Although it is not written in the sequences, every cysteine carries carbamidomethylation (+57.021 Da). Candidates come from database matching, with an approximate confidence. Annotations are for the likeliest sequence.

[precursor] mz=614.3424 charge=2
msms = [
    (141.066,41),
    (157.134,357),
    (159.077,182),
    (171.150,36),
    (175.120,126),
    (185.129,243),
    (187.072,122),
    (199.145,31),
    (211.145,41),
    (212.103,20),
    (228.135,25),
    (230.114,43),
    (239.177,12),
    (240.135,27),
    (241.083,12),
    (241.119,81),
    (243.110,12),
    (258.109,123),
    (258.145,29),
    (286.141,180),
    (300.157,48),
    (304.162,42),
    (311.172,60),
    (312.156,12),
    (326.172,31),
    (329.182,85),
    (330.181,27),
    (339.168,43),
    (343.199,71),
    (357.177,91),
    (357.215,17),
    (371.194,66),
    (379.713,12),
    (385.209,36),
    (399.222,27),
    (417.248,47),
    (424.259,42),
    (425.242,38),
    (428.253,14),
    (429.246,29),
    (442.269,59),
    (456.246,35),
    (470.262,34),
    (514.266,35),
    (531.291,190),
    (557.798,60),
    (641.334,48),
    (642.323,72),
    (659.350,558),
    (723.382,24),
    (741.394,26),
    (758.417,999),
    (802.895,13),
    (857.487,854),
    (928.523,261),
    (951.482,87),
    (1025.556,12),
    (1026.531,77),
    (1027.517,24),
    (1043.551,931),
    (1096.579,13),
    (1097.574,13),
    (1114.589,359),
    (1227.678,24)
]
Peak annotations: y6+ 758.42, y9+ 1043.55, y7+ 857.49, y5+ 659.35, y10+ 1114.59, a2+ 157.13, y8+ 928.52, b2+ 185.13, y4+ 531.29, internal AN(+0.98)-CO 159.08, internal N(+0.98)AV 286.14, y1+ 175.12, internal AN(+0.98)A 258.11, internal AN(+0.98) 187.07, internal NLE 357.18, y9-NH3+ 1026.53, y5-NH3+ 642.32, a4+ 343.20, b4+ 371.19, y10++ 557.80, a5+ 442.27, y5-H2O+ 641.33, b3+ 300.16, y3+ 417.25, internal NLE-H2O 339.17, y2+ 304.16, internal VV-CO 171.15, internal N(+0.98)AVV 385.21, y4-NH3+ 514.27, b5+ 470.26, internal VV 199.15, y7++ 429.25, y5++ 330.18, y6-NH3+ 741.39, internal VQ 228.14, parent+ 1227.68, y10-H2O+ 1096.58, y10-H2O+ iso1 1097.57, y6++ 379.71, internal QN 243.11
First choice: IAN(+0.98)AVVQNLER
ID confidence: near certain
Mods: deamidation on N3 | Formula: C52H90N16O18 | Theoretical neutral mass: 1226.6619 Da | Intensity explained: 89% | Protein: Serine/threonine-protein phosphatase 6 regulatory subunit 2 (PPP6R2, O75170) | Organism: Homo sapiens | Stretches of unproven order: none

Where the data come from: Organism: Homo sapiens. The enzyme used for digestion was trypsin. Fragmentation technique: HCD.